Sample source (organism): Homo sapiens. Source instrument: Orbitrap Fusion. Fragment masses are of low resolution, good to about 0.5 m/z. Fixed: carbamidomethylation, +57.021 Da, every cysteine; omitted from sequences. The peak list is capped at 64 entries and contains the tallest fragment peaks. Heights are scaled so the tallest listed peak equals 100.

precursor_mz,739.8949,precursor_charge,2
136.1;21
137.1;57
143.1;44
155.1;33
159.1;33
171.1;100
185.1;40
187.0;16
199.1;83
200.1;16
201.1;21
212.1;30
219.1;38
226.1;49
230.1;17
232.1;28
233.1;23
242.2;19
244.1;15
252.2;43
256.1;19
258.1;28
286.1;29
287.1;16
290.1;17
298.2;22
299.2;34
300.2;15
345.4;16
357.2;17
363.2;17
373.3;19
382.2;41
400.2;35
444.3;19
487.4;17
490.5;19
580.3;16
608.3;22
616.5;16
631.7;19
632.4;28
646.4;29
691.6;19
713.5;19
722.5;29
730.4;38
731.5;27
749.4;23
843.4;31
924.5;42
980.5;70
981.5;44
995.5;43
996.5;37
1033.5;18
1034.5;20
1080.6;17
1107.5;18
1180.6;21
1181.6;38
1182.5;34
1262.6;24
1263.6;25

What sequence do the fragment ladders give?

The neutral mass of the precursor (m/z 739.8949, 2+) is 1477.775 Da.

Reading from the C-terminal end, the y series starts at water plus a proton (19.018):
y 155.1: +136.1 = residues not identified by this step
y 226.1: +71.0 = A
y 373.3: +147.2 = F
y 487.4: +114.1 = N
y 730.4: +243.0 = perhaps D + K/Q, or E + N, or G + W, or R + S (order unknown)
y 843.4: +113.0 = L/I
y 980.5: +137.1 = H
y 1180.6: +200.1 = perhaps A + E, or L/I + S, or T + V (order unknown)
Whole peptide (MH+) minus the last y ion: 298.2 = residues not identified by this step

The b ladder begins at 1.007 (a proton) and is read from the N-terminus:
b2 171.1: +170.1 = perhaps A + V, or G + L/I (order unknown)
b3 299.2: +128.1 = K/Q
b4 400.2: +101.0 = T
b 749.4: +349.2 = perhaps W + Y (order unknown)

Between the cleavages of b 400.2 and y 980.5, by the precursor mass: 99.1 = V

The steps fix [170.1](K/Q)TVHL[243.0]NFA[136.1], where a mass stands for residues that they leave open. Read L as L or I.

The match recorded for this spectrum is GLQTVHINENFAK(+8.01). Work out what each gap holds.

GL weighs 170.106, for the gap of 170.1.
NE weighs 243.086, for the gap of 243.0.
K(+8.01) weighs 136.109, for the gap of 136.1.
Its calculated mass is 1477.777 Da, and the precursor gives 1477.775.

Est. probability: 99%
Ions assigned:
* 171.1 = b2
* 980.5 = y8
* 137.1 = y1-H2O
* 226.1 = y2
* 143.1 = a2
* 981.5 = y8 isotope
* 382.2 = b4-H2O
* 730.4 = y6
* 400.2 = b4
* 299.2 = b3
* 155.1 = y1
* 843.4 = y7
* 749.4 = b7
* 608.3 = a6
* 1180.6 = y10
* 373.3 = y3
* 487.4 = y4